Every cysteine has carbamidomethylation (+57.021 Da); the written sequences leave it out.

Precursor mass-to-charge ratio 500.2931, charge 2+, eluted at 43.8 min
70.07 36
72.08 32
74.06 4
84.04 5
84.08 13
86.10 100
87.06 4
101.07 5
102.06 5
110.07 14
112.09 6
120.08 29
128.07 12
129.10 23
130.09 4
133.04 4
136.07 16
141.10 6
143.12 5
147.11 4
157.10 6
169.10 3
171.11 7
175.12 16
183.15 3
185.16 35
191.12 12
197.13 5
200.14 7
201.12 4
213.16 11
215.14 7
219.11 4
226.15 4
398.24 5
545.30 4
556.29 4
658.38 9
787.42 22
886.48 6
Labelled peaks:
175.12	y1 +R
545.30	y4 +QLE
658.38	y5 +I
787.42	y6 +E
886.48	y7 +V
213.16	b2 +IV
185.16	a2
72.08	imm. V
84.04	imm. E-H2O
86.10	imm. L/I
101.07	imm. Q
102.06	imm. E
112.09	imm. R-NH3
Assignment: IVEIQLER
Reliability: 0.99
Elemental formula: C44H78N12O14
Calculated mass: 998.5760 Da
Intensity explained: 51%
Source protein: Chaperone protein ClpB (clpB, A0A0K2GCG7)
Residues: 778-785
Protein's organism: Nitrospira moscoviensis
Precursor neutral mass: 998.572 Da
Order not fixed by the main ion series: Q5-E7

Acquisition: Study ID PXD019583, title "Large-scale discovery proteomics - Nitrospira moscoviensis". Origin (species): Nitrospira moscoviensis. The protease here was trypsin. Mass spectrometer used: Q Exactive.